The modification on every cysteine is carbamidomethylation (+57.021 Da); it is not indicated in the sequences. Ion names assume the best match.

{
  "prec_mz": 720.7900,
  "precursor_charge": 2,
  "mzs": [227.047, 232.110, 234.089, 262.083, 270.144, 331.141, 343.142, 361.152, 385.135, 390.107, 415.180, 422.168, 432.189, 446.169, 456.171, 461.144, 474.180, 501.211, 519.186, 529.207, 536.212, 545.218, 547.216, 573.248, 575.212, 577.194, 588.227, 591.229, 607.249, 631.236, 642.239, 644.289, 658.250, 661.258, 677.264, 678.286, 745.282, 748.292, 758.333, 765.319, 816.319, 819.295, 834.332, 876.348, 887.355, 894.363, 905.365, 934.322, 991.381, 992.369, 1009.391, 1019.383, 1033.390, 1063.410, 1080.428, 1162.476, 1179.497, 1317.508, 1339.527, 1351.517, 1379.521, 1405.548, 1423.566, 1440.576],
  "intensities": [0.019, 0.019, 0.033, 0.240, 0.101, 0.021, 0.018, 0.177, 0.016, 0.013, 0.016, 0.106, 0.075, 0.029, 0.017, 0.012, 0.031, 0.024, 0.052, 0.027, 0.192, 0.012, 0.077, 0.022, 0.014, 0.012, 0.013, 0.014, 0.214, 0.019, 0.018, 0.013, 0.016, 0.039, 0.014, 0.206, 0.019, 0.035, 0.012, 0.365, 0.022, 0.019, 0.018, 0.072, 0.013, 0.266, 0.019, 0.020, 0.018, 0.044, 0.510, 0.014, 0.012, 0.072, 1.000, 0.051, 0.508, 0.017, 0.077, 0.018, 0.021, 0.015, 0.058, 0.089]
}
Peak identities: a(2) at 234.09 | b(2) at 262.08 | internal-CVA at 331.14 | b(3)-H2O at 343.14 | b(3) at 361.15 | internal-NCD at 390.11 | internal-VADE at 415.18 | y(3) at 422.17 | b(4) at 432.19 | internal-CVAD at 446.17 | internal-ANCD at 461.14 | y(4)-NH3 at 519.19 | b(5)-H2O at 529.21 | y(4) at 536.21 | b(5) at 547.22 | y(5) at 607.25 | b(6)-H2O at 658.25 | y(6)-NH3 at 661.26 | y(6) at 678.29 | b(7)-H2O at 745.28 | y(7)-NH3 at 748.29 | y(7) at 765.32 | b(8)-H2O at 816.32 | b(8) at 834.33 | y(8)-H2O at 876.35 | b(9)-H2O at 887.36 | y(8) at 894.36 | b(9) at 905.37 | y(9)-H2O at 991.38 | y(9)-NH3 at 992.37 | y(9) at 1009.39 | y(10)-NH3 at 1063.41 | y(10) at 1080.43 | y(11)-NH3 at 1162.48 | y(11) at 1179.50 | y(12) at 1339.53 | p at 1440.58
Proposed sequence: TCVADESAANCDK
Estimated confidence: 0.99
Modifications: only the fixed ones; Molecular formula: C54H89N17O25S2; Explained intensity: 89%; Protein's organism: Mus musculus

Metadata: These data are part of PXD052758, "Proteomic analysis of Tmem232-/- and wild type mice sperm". This sample is of Mus musculus origin. Conditions of this sample: material: sperm from caudal epididymis; time: 8 weeks old; multiplexed genotypes: Tmem232 knockout and wild type. Protein digestion was performed with trypsin. MS/MS acquired on timsTOF Pro. Charge deconvolution was applied to those fragments whose charge was readable.